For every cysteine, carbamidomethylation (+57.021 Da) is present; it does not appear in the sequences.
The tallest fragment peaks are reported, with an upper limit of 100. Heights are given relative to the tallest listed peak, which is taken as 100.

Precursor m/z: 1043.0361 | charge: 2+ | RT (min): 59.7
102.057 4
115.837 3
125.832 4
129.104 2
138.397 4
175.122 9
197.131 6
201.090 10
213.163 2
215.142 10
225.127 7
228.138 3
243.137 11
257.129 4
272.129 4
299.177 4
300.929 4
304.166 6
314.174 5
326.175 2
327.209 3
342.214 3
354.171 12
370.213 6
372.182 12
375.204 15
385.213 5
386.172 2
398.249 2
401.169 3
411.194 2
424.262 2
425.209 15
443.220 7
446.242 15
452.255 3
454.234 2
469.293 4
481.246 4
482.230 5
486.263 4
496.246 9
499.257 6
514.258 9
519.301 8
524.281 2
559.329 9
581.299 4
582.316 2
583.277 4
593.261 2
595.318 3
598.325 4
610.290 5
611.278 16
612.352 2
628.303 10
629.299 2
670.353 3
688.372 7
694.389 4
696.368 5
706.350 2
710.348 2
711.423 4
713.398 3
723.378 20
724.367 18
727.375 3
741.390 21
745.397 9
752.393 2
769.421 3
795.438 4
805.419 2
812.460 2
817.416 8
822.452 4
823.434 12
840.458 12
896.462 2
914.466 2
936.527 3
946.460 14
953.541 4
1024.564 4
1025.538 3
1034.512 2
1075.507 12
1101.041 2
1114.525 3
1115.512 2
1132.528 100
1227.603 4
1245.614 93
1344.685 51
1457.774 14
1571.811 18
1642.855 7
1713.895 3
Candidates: {"ELEAANLVLGEEEELAAER": "almost certain"}
Modified residues: none
Elemental formula: C88H145N23O35
Theoretical neutral mass: 2084.0273 Da
Intensity explained: 81%
Cleavages seen: 17 of 18
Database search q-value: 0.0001
Taxon: Brochothrix thermosphacta
Residues whose order the peaks leave open: E1-L2
Assignments: 102.057 is a_1+, 175.122 is y_1+, 201.090 is int EA, 213.163 is int LV, 215.142 is a_2+, 225.127 is b_2-H2O+, 228.138 is int NL, 243.137 is b_2+, 257.129 is int AAN, 272.129 is int EAA, 299.177 is int ANL, 304.166 is y_2+, 314.174 is int LEA, 327.209 is int NLV, 354.171 is b_3-H2O+, 370.213 is int AANL, 372.182 is b_3+, 375.204 is y_3+, 385.213 is int LEAA, 386.172 is int EAAN, 425.209 is b_4-H2O+, 443.220 is b_4+, 446.242 is y_4+, 486.263 is a_5+, 496.246 is b_5-H2O+, 514.258 is b_5+, 559.329 is y_5+, 610.290 is b_6-H2O+, 611.278 is b_6-NH3+, 628.303 is b_6+, 688.372 is y_6+, 713.398 is a_7+, 723.378 is b_7-H2O+, 724.367 is b_7-NH3+, 741.390 is b_7+, 812.460 is a_8+, 817.416 is y_7+, 822.452 is b_8-H2O+, 823.434 is b_8-NH3+, 840.458 is b_8+, 946.460 is y_8+, 953.541 is b_9+, 1075.507 is y_9+, 1114.525 is y_10-H2O+, 1115.512 is y_10-NH3+, 1132.528 is y_10+, 1227.603 is y_11-H2O+, 1245.614 is y_11+, 1344.685 is y_12+, 1457.774 is y_13+, 1571.811 is y_14+, 1642.855 is y_15+, 1713.895 is y_16+

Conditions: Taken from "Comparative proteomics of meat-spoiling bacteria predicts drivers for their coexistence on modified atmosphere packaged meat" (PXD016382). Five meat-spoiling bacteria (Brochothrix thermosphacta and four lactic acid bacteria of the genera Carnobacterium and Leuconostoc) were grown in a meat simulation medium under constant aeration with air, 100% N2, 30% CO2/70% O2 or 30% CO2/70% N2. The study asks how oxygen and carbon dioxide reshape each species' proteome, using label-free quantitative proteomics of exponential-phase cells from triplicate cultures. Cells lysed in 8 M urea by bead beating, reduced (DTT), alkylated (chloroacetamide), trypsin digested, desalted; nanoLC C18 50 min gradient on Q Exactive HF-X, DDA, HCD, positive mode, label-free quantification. Sample details: material: bacterial cells; medium: meat simulation medium; time: exponential growth phase. Protein cleavage by trypsin. For these measurements the instrument was Q Exactive HF-X and fragmentation was done by HCD.